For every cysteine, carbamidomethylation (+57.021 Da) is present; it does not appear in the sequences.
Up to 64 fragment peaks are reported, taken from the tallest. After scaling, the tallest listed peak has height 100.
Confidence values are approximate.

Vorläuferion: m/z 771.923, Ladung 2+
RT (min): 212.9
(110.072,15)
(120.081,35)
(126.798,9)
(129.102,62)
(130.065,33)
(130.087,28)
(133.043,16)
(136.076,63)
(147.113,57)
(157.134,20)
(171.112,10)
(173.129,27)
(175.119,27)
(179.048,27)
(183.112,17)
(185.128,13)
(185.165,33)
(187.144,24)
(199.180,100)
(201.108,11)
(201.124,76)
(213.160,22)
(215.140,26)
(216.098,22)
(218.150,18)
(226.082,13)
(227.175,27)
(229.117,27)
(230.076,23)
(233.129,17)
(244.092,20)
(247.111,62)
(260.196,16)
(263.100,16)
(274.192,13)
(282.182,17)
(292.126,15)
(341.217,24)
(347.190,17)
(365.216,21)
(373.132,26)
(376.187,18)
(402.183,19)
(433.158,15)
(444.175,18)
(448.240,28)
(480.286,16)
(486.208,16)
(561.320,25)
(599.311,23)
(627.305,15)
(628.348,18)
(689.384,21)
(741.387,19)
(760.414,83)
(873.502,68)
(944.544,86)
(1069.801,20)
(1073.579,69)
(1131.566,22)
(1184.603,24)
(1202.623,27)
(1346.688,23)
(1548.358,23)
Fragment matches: [(147.113, "y(1)"), (218.150, "y(2)"), (347.190, "y(3)"), (448.240, "y(4)"), (561.320, "y(5)"), (689.384, "y(6)"), (760.414, "y(7)"), (873.502, "y(8)"), (944.544, "y(9)"), (1073.579, "y(10)"), (1202.623, "y(11)"), (227.175, "b(2)"), (341.217, "b(3)"), (599.311, "b(5)"), (129.102, "y(1)-H2O"), (130.087, "y(1)-NH3"), (201.124, "y(2)-NH3"), (1184.603, "y(11)-H2O"), (199.180, "a(2)"), (157.134, "int. AL-CO"), (185.128, "int. AL"), (187.144, "int. IT-CO"), (215.140, "int. IT"), (216.098, "int. NE-CO"), (226.082, "int. NE-H2O"), (244.092, "int. NE"), (373.132, "int. NEE")]
Putative IDs:
1. LLNEEALAQITEAK	99%
PTMs: none; Elemental formula: C67H115N17O24; Explained intensity: 56%; From protein: HEAT repeat-containing protein 5B (HEATR5B, Q9P2D3); Location: 8-21; Species: Homo sapiens; Residues the ladder does not order: none

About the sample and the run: This sample is of Homo sapiens origin. Method development for a DNA pull-down combined with on-bead digestion and dimethyl labeling or label-free LC-MS/MS quantification to identify transcription factors binding specific DNA motifs. Pull-down conditions (digestion, detergent, extract and DNA amounts) are optimised with an SP1 motif, then applied to GATA1, RUNX1 and SP1 motifs in K562 cells, primary foreskin fibroblasts and PBMCs, alongside deep nuclear proteomes of K562 and PBMCs. Conditions of this sample: material: peripheral blood mononuclear cell nuclear extract; treatment: none (nuclear proteome); extract: nuclear extract, FASP digest; method: label-free, SAX fractionation; fraction: SAX pH 8. Ions fragmented via HCD.